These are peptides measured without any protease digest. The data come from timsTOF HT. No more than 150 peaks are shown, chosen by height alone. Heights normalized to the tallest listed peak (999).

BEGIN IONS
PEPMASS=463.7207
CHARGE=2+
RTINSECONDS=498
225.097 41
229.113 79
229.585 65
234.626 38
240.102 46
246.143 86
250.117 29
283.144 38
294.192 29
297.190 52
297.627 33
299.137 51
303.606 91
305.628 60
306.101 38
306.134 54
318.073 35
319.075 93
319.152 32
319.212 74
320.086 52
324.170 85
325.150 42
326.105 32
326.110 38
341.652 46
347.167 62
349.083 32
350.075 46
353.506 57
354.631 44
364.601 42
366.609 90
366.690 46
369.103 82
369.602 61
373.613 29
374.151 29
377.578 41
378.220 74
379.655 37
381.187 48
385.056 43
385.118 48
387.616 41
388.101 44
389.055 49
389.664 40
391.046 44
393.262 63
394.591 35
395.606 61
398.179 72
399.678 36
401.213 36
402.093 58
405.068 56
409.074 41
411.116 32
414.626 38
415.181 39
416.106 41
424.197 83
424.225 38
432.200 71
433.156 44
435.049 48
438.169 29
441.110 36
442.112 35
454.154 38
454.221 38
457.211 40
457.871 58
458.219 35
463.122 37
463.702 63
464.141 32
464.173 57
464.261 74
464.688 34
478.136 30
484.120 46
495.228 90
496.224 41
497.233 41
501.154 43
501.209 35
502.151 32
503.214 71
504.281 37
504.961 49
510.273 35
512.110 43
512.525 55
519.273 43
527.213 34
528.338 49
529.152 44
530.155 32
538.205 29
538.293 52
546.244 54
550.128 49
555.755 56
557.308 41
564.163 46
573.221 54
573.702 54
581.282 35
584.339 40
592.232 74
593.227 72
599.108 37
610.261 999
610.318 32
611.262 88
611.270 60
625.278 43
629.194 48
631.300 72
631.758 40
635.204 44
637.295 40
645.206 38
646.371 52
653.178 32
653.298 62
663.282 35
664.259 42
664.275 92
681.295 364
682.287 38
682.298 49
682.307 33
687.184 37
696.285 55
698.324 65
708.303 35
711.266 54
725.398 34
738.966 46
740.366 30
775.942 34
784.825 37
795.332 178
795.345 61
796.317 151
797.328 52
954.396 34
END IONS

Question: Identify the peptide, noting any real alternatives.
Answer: HSVGNDANI
Estimated probability: 98%

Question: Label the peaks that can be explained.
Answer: 225.097 is b2 | 246.143 is y2 | 305.628 is b6^2 | 324.170 is b3 | 381.187 is b4 | 389.664 is b8-NH3^2 | 398.179 is b8^2 | 415.181 is y4-NH3 | 432.200 is y4 | 495.228 is b5 | 546.244 is y5 | 593.227 is b6-NH3 | 610.261 is b6 | 611.262 is b6+i | 611.270 is b6+i | 653.298 is a7 | 663.282 is b7-H2O | 664.275 is b7-NH3 | 681.295 is b7 | 682.298 is b7+i | 795.332 is b8

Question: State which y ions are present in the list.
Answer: y2, y4 and y5.

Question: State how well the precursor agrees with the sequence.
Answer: The calculated m/z is 463.7200, so the error is +1.6 ppm.

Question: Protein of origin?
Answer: Tetranectin (Clec3b, P43025), residues 123 to 131.

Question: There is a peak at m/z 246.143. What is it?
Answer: The peak at m/z 246.143 is assigned to y2, which represents the last 2 residues (NI), charge 1+.